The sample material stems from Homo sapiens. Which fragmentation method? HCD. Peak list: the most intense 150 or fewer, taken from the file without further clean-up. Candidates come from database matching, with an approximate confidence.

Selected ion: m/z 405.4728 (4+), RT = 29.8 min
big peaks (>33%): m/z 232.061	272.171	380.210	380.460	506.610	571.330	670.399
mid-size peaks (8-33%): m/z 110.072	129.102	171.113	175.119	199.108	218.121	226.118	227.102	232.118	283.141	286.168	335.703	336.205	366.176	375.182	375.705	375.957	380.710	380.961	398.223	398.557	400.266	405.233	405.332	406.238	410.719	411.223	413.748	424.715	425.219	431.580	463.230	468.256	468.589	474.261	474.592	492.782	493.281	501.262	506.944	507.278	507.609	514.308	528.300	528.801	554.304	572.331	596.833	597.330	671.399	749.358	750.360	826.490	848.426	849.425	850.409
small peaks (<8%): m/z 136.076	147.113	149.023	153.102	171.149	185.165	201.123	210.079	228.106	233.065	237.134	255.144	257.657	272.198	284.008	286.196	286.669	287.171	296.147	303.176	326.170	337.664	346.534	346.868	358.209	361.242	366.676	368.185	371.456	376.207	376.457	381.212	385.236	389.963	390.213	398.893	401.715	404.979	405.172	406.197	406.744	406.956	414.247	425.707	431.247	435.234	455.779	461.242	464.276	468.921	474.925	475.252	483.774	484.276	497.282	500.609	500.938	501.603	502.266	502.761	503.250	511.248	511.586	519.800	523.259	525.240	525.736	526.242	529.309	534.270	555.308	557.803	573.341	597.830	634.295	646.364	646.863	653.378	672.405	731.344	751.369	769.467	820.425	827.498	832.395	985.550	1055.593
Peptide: TPEVHAGTGVVGNKPR (confidence 99%)
Mods: none | Theoretical neutral mass: 1617.8587 Da | Mass error: +2.1 ppm | Intensity explained: 62% | From protein: Splicing factor ESS-2 homolog (ESS2, Q96DF8) | Neutral mass: 1617.862 Da
Fragment annotation: Imm-H = 110.07 | a2 = 171.11 | y1 = 175.12 | b2 = 199.11 | PE internal = 227.10 | PE internal 13C = 228.11 | VH internal = 237.13 | y2-17 = 255.14 | y4^2+ = 257.66 | y2 = 272.17 | y5^2+ = 286.17 | y5^2+ 13C = 286.67 | y5^2+ 13C2 = 287.17 | PEV internal = 326.17 | y6^2+ = 335.70 | y6^2+ 13C = 336.21 | b7-18^2+ = 337.66 | EVH internal = 366.18 | y15^4+ = 380.21 | y15^4+ 13C = 380.46 | y15^4+ 13C2 = 380.71 | y15^4+ 13C3 = 380.96 | y7^2+ = 385.24 | y12^3+ = 398.22 | y12^3+ 13C = 398.56 | y12^3+ 13C2 = 398.89 | y3 = 400.27 | y8^2+ = 413.75 | y8^2+ 13C = 414.25 | b9^2+ = 425.71 | y13^3+ = 431.25 | PEVH internal = 463.23 | y9^2+ = 464.28 | y14^3+ = 474.26 | y14^3+ 13C = 474.59 | y14^3+ 13C2 = 474.93 | y10-18^2+ = 483.77 | y10-18^2+ 13C = 484.28 | y10^2+ = 492.78 | y10^2+ 13C = 493.28 | y4-17 = 497.28 | y15^3+ = 506.61 | y15^3+ 13C = 506.94 | y15^3+ 13C2 = 507.28 | y15^3+ 13C3 = 507.61 | y4 = 514.31 | y11^2+ = 528.30 | y11^2+ 13C = 528.80 | PEVHA internal = 534.27 | y5-17 = 554.30 | y5-17 13C = 555.31 | y5 = 571.33 | y5 13C = 572.33 | y12^2+ = 596.83 | y12^2+ 13C = 597.33 | y12^2+ 13C2 = 597.83 | y13^2+ = 646.36 | y13^2+ 13C = 646.86 | y6-17 = 653.38 | y6 = 670.40 | y6 13C = 671.40 | y6 13C2 = 672.41 | y7 = 769.47 | y8 = 826.49 | y8 13C = 827.50 | b9-18 = 832.40 | b9 = 850.41 | y11 = 1055.59